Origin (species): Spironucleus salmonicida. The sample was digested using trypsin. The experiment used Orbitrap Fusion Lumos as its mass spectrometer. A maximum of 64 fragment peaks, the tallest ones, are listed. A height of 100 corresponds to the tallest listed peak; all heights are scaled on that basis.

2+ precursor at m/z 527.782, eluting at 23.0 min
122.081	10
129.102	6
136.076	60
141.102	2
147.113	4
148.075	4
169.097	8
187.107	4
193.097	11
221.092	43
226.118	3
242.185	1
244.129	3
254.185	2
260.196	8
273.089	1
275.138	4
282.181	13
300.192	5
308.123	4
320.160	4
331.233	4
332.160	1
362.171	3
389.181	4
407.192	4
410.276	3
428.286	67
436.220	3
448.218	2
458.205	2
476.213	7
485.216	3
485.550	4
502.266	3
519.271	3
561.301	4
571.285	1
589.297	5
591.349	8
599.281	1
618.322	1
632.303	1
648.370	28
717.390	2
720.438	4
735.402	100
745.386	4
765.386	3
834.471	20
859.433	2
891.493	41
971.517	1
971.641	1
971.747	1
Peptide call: YGVSGYPALK
Conf.: confident, 99%
Intensity explained: 85%
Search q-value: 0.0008
Measured neutral mass: 1053.549 Da
Order not fixed by the main ion series: none
Assigned peaks: 735.402 [y7], 428.286 [y4], 136.076 [immonium Y], 221.092 [b2], 891.493 [y9], 648.370 [y6], 834.471 [y8], 282.181 [int PAL], 193.097 [a2], 260.196 [y2], 591.349 [y5], 169.097 [int PA], 129.102 [y1-H2O], 389.181 [b4-H2O], 308.123 [int SGY], 147.113 [y1], 331.233 [y3], 320.160 [b3], 187.107 [int VS], 407.192 [b4], 244.129 [int GVS], 410.276 [y4-H2O], 226.118 [int GVS-H2O], 519.271 [precursor-NH3++], 717.390 [y7-H2O], 141.102 [int PA-CO], 242.185 [y2-H2O], 332.160 [int YPA]